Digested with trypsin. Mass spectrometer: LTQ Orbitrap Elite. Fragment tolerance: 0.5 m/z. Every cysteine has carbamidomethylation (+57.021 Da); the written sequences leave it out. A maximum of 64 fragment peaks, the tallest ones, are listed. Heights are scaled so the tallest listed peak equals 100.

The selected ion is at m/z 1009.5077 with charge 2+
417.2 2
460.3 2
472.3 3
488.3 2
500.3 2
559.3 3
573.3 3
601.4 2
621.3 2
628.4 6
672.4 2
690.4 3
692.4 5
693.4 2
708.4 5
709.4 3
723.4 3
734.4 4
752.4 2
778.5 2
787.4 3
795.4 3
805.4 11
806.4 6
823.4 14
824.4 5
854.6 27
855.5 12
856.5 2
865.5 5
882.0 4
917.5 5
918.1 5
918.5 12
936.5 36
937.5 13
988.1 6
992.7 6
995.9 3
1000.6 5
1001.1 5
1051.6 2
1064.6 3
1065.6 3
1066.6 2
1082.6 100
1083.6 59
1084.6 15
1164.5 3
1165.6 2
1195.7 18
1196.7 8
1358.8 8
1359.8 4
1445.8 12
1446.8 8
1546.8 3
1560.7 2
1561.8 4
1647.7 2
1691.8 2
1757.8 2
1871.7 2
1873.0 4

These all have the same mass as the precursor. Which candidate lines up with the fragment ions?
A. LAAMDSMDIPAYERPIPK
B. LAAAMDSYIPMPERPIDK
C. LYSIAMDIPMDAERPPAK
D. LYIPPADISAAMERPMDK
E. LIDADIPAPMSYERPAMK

B, peptide LAAAMDSYIPMPERPIDK. A count of matched b and y ions gives 4 for A, 18 for B, 2 for C, 2 for D and 2 for E.

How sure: 0.99
Peak annotations: y4 (472.3) | b6 (573.3) | y5 (628.4) | y12^2 (723.4) | a8 (795.4) | b8-H2O (805.4) | b8 (823.4) | b8+i (824.4) | y7 (854.6) | y7+i (855.5) | y15^2 (882.0) | y16^2 (917.5) | b9-H2O (918.5) | b9 (936.5) | b9+i (937.5) | precursor-H2O^2 (1000.6) | y9-H2O (1064.6) | y9 (1082.6) | y9+i (1083.6) | b11 (1164.5) | b11+i (1165.6) | y10 (1195.7) | y10+i (1196.7) | y11 (1358.8) | y11+i (1359.8) | y12 (1445.8) | y12+i (1446.8) | b14 (1546.8) | y13 (1560.7)